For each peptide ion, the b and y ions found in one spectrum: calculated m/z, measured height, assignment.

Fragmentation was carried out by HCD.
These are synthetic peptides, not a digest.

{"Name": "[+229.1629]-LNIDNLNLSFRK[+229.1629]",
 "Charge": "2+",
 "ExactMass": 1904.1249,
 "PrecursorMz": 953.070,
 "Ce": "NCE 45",
 "peakList": [[343.254, 920, "b1"], [376.276, 790, "y1"], [457.297, 1000, "b2"], [532.377, 90, "y2"], [570.381, 150, "b3"], [679.445, 120, "y3"], [685.408, 580, "b4"], [766.477, 90, "y4"], [799.451, 430, "b5"], [879.561, 60, "y5"], [912.535, 140, "b6"], [1026.578, 160, "b7"], [1220.731, 370, "y8"]]}

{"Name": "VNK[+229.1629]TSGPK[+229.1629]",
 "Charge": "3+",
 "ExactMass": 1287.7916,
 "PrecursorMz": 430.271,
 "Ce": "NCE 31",
 "peakList": [[214.119, 190, "b2"], [237.168, 380, "y2^2+"], [265.679, 100, "y3^2+"], [286.192, 270, "b3^2+"], [336.716, 20, "b4^2+"], [359.718, 10, "y5^2+"], [376.276, 440, "y1"], [380.232, 20, "b5^2+"], [408.742, 20, "b6^2+"], [473.328, 700, "y2"], [530.350, 1000, "y3"], [538.347, 380, "y6^2+"], [571.377, 170, "b3"], [595.369, 300, "y7^2+"], [617.382, 580, "y4"], [672.424, 40, "b4"], [718.430, 180, "y5"], [759.456, 50, "b5"], [816.478, 50, "b6"]]}

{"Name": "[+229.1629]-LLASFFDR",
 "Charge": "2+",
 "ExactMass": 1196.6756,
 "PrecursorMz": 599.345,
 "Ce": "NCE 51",
 "peakList": [[175.119, 1000, "y1"], [290.146, 70, "y2"], [343.254, 660, "b1"], [437.214, 40, "y3"], [456.338, 460, "b2"], [527.375, 410, "b3"], [584.283, 30, "y4"], [614.407, 230, "b4"], [671.315, 30, "y5"], [742.352, 20, "y6"], [761.476, 10, "b5"], [855.436, 20, "y7"]]}

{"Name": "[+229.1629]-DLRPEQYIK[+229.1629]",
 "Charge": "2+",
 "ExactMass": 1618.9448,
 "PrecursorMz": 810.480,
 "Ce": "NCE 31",
 "peakList": [[345.197, 30, "b1"], [376.276, 60, "y1"], [489.360, 10, "y2"], [581.843, 10, "y7^2+"], [614.382, 40, "b3"], [638.385, 1000, "y8^2+"], [780.482, 70, "y4"], [840.478, 30, "b5"], [1006.577, 80, "y6"], [1244.684, 30, "b8"], [1275.762, 20, "y8"]]}

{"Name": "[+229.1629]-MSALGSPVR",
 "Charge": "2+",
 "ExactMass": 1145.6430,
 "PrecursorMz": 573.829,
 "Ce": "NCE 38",
 "peakList": [[175.119, 1000, "y1"], [274.187, 20, "y2"], [361.211, 330, "b1"], [371.240, 130, "y3"], [448.243, 180, "b2"], [458.272, 40, "y4"], [515.294, 140, "y5"], [519.280, 390, "b3"], [628.378, 110, "y6"], [632.364, 290, "b4"], [689.385, 420, "b5"], [699.415, 120, "y7"], [776.417, 680, "b6"], [786.447, 410, "y8"], [873.470, 20, "b7"], [972.539, 170, "b8"]]}

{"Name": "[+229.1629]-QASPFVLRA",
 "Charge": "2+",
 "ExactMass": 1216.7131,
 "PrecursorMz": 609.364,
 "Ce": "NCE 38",
 "peakList": [[246.156, 120, "y2"], [358.229, 690, "b1"], [359.240, 150, "y3"], [429.266, 370, "b2"], [430.753, 40, "y8^2+"], [516.298, 800, "b3"], [564.840, 410, "b8^2+"], [702.430, 300, "y6"], [760.419, 1000, "b5"], [789.462, 330, "y7"], [859.488, 590, "b6"], [860.499, 840, "y8"], [972.572, 160, "b7"]]}

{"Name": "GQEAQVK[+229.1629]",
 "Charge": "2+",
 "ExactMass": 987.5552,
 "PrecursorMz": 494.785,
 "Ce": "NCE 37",
 "peakList": [[186.087, 580, "b2"], [315.130, 230, "b3"], [376.276, 1000, "y1"], [386.167, 50, "b4"], [475.344, 640, "y2"], [603.403, 420, "y3"], [674.440, 390, "y4"], [803.482, 210, "y5"]]}